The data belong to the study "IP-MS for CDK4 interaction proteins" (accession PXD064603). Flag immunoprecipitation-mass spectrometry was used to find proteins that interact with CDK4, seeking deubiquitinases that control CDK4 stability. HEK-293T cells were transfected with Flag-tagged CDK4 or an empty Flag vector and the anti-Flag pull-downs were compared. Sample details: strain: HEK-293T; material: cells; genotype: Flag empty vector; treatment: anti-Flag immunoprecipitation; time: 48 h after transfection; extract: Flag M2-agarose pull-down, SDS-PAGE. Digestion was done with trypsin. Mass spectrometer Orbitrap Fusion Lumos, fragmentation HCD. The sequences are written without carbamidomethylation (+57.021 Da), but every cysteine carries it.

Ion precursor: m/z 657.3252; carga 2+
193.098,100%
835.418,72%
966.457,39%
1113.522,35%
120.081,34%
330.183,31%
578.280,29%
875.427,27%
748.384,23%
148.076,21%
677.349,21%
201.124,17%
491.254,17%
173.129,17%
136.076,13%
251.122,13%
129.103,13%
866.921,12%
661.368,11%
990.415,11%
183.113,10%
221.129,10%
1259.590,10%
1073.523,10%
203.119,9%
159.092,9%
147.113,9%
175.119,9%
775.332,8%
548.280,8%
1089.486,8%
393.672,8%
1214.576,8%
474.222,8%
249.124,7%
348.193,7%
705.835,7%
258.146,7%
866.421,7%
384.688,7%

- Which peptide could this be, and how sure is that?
  VTFMSAVSSQEK
Confidence: secure, 99%

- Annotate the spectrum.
  y1 at 147.113; y5 at 578.280; y6 at 677.349; y7 at 748.384; y8 at 835.418; y9 at 966.457; y10 at 1113.522; y11 at 1214.576; b2 at 201.124; b3 at 348.193; y1-H2O at 129.103; y2-H2O at 258.146; y4-NH3 at 474.222; b2-H2O at 183.113; b3-H2O at 330.183; a2 at 173.129; internal TF-CO at 221.129; internal TF at 249.124; F immonium at 120.081

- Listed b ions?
  b2 and b3.

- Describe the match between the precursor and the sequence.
  The theoretical value, m/z 657.3239, yields a relative error of +1.9 ppm.

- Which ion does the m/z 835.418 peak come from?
  That's y8 at m/z 835.418, in other words the last 8 residues (SAVSSQEK), charge 1+.